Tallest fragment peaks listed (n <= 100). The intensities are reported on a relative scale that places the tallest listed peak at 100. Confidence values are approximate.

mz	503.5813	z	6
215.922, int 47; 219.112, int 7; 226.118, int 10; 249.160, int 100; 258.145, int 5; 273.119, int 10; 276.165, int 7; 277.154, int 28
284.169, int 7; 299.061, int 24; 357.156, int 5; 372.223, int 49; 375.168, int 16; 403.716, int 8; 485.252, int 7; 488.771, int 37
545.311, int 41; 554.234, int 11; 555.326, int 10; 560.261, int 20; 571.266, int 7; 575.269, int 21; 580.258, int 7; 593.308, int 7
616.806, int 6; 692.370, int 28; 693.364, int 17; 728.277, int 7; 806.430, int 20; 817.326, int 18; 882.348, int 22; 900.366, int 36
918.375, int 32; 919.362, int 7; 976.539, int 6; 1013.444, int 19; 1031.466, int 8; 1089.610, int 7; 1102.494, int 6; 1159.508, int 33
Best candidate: ENMHYAATLAGMAFSNAFLGINHSLAHK, fairly high, 90%
Modifications: none | Precursor mass error: -1.4 ppm | Explained intensity: 46% | Bond coverage: 11 of 27 | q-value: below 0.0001 | Species: Streptococcus mutans | Order not fixed by the main ion series: E1-A7, M12-F18, G20-I21, S24-A26, H27-K28
Matched peaks:
ion	m/z
y2 +HK	284.169
y5 +SLA	555.326
y6 +H	692.370
y7 +N	806.430
y7 2+	403.716
y9 +GI	976.539
y9 2+	488.771
y10 +L	1089.610
y10 2+	545.311
b7	817.326
b8 +T	918.375
b9 +L	1031.466
b10 +A	1102.494
b11 +G	1159.508
b11 2+	580.258
b6-H2O	728.277
b8-H2O	900.366
b9-H2O	1013.444
b11-H2O 2+	571.266
internal-AF	219.112
internal-SNA	273.119

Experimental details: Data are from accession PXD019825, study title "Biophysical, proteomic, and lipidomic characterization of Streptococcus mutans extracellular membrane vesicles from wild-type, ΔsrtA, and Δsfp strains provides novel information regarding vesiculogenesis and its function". The material is from Streptococcus mutans serotype C. The sample: material: cytoplasmic membrane; medium: Terleckyj defined medium; genotype: srtA deletion. Peptides were generated by digestion with trypsin. Acquisition instrument: Q Exactive HF.